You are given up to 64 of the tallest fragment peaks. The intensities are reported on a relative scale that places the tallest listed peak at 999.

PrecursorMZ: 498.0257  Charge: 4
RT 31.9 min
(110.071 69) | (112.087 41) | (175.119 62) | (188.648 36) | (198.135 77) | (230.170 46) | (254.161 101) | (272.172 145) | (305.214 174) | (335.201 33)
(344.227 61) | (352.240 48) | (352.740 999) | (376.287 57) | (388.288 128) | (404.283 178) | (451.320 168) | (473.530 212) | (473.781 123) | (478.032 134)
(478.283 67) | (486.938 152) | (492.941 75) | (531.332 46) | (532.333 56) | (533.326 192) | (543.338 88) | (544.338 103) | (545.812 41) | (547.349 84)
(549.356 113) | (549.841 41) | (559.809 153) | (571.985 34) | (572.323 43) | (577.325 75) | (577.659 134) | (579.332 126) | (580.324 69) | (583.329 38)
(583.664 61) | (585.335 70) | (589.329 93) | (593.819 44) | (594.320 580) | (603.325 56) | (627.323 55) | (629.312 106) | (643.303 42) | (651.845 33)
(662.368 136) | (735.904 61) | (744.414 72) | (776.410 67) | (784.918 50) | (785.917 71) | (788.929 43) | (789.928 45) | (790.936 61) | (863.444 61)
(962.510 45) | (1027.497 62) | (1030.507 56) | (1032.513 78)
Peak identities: 352.740 (y3²⁺) | 594.320 (b8-H3PO4²⁺) | 473.530 (p-H3PO4⁴⁺) | 533.326 (b2) | 404.283 (b1) | 305.214 (whole tag) | 451.320 (y1) | 559.809 (b7²⁺) | 662.368 (b3) | 473.781 (p-H3PO4⁴⁺ M+1) | 254.161 (PR internal) | 744.414 (y10-H3PO4²⁺) | 776.410 (b4) | 344.227 (y3-NH3²⁺) | 863.444 (b5) | 376.287 (a1) | 962.510 (b6) | 643.303 (b8²⁺) | 112.087 (imm. R-NH3)
Sequences that fit:
  [TMTpro]-VEENSVRS[Phospho]PRK[TMTpro] [firm]
PTMs: a TMTpro tag on the N-terminus, phosphorylation on S8 and a TMTpro tag on K11
Formula: C69[13C]14H144N21[15N]4O28P
Precursor error: +1.8 ppm
Explained intensity: 52%
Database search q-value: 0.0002
From protein: PHD finger protein 3 (PHF3, Q92576)
Residues: 118-128
Species: Homo sapiens
Order not shown by the fragments: P9-R10

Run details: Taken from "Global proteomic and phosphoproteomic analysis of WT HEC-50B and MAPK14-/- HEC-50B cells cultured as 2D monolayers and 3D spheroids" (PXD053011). The sample under study is from Homo sapiens. Sample details: strain: HEC-50B; material: cells; time: 12 days culture; extract: phosphopeptides (Fe-NTA enrichment); mixed conditions: wild type and MAPK14 knockout, 2D monolayer and 3D spheroid; fraction: 4. Peptides were generated by digestion with trypsin. The instrument in this experiment was Orbitrap Exploris 480; ions were fragmented by HCD.